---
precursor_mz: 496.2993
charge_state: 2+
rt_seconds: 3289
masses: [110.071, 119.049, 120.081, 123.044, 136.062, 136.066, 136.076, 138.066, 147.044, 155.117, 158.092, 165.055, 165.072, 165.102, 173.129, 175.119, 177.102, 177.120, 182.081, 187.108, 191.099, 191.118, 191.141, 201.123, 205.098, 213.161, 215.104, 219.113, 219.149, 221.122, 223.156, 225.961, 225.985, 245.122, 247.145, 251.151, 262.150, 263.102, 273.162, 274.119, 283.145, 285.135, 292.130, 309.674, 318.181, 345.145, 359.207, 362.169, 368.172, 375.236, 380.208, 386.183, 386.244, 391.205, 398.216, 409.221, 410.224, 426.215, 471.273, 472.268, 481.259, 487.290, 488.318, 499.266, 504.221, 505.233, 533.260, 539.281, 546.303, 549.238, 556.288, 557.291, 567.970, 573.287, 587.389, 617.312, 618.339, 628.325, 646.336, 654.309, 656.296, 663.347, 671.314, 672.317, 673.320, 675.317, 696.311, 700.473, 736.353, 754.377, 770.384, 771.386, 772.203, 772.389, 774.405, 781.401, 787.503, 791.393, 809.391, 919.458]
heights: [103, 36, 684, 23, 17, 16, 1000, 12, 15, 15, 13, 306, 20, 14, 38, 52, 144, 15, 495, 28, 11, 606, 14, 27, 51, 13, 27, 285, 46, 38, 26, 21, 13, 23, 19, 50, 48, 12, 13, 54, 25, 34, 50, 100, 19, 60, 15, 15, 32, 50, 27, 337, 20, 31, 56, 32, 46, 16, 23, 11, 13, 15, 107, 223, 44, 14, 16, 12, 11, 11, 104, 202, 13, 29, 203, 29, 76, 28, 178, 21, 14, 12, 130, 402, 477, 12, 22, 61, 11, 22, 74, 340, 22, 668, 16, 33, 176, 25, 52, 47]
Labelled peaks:
| m/z | ion |
|---|---|
| 175.119 | y1 |
| 262.150 | y2 |
| 375.236 | y3 |
| 488.318 | y4 |
| 587.389 | y5 |
| 700.473 | y6 |
| 787.503 | y7 |
| 205.098 | b2 |
| 292.130 | b3 |
| 158.092 | y1-NH3 |
| 245.122 | y2-NH3 |
| 274.119 | b3-H2O |
| 177.102 | a2 |
| 487.290 | precursor-H2O++ |
| 120.081 | Imm-F |
Possible identities: {"GFSIVLISR": "99%"}
Molecular formula: C46H78N12O12
Precursor error: -2.2 ppm
Explained intensity: 18%
Observed mass: 990.584 Da
Probably mixed in: AFVDFFSR, 2+, precursor 494.75. Ions: b2 219.113, b3 318.181, y3 409.221, y4 556.288, y5 671.314, y6 770.384

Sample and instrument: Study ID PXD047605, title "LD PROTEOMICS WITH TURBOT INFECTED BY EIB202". Biological source: Scophthalmus maximus. Sample details: material: liver lipid droplets; time: 48 hours post-injection; treatment: PBS injection (control). Enzymatic digestion was performed using trypsin. For these measurements the instrument was Q Exactive HF and fragmentation was done by HCD.